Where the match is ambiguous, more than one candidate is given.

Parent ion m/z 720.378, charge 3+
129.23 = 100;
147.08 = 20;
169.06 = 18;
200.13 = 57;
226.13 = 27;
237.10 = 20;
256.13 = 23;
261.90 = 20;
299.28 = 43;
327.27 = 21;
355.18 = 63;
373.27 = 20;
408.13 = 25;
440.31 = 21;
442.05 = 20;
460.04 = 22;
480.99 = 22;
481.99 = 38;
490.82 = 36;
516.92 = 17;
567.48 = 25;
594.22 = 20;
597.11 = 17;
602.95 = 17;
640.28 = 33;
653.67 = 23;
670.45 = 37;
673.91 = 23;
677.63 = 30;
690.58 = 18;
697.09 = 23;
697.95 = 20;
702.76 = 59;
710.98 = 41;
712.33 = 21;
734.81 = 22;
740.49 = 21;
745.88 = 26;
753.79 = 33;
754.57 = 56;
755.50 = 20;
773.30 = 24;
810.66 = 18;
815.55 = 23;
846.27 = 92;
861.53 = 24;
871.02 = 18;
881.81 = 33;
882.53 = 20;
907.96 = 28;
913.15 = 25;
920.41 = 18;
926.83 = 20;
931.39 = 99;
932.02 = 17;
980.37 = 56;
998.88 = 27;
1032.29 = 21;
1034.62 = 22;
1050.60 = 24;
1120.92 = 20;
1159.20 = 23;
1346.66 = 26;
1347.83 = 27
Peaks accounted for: y1 +K at 147.08; y3 +PE at 373.27; y4 +S at 460.04; y12 at 1346.66; y12^2 at 673.91; y13^2 +C(cam) at 753.79; y14^2 +L at 810.66; y15^2 +A at 846.27; y16^2 +A at 881.81; y17^2 +V at 931.39; y18^2 +V at 980.37; y19^3 +K at 697.09; b2 +AK at 200.13; b3 +V at 299.28; b7^2 at 327.27; b16^3 at 567.48; y1-H2O at 129.23; a9 at 882.53; y12+i at 1347.83
Interpretation: AKVVAALC(cam)PAEGEQKFSPEK
Assignment confidence: 0.99
Not ruled out: -
Elemental formula: C95H155N25O30S
Monoisotopic mass: 2158.1092 Da
Intensity explained: 39%
Protein match: Polyribonucleotide nucleotidyltransferase (pnp, A9W8P8)
Species: Methylorubrum extorquens
Observed mass: 2158.112 Da
Residues whose order the peaks leave open: P9-F16, P18-E19

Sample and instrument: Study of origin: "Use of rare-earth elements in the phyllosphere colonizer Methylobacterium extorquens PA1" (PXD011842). This one is from Methylorubrum extorquens PA1. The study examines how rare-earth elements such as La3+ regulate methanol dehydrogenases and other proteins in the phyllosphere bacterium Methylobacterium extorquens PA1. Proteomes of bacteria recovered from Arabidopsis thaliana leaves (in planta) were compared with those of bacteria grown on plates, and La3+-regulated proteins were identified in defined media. Proteins were digested with trypsin. Fragmentation was carried out by HCD, with Orbitrap Fusion as the instrument. Fragment tolerance: 0.5 m/z.